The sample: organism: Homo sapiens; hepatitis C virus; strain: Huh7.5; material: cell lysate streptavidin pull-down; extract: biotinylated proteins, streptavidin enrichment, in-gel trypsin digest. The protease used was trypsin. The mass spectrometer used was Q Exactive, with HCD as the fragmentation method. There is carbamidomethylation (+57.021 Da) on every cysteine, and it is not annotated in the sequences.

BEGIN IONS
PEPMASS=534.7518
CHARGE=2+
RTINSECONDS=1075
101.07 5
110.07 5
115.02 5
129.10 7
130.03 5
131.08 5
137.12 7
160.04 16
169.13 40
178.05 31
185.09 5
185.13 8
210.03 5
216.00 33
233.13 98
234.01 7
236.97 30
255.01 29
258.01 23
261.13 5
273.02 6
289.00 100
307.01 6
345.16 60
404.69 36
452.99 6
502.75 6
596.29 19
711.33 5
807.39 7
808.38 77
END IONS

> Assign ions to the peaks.
185.13: y1 +R[Label:13C(6)15N(4)]
345.16: y2 +C
596.29: y4 +K[Label:13C(6)15N(2)]D
711.33: y5 +D
808.38: y6 +P
404.69: y6^2
261.13: b2 +M[Oxidation]L
233.13: a2
502.75: precursor-CH4SO^2

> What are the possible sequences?
M[Oxidation]LPDK[Label:13C(6)15N(2)]DCR[Label:13C(6)15N(4)] (prob. 99%)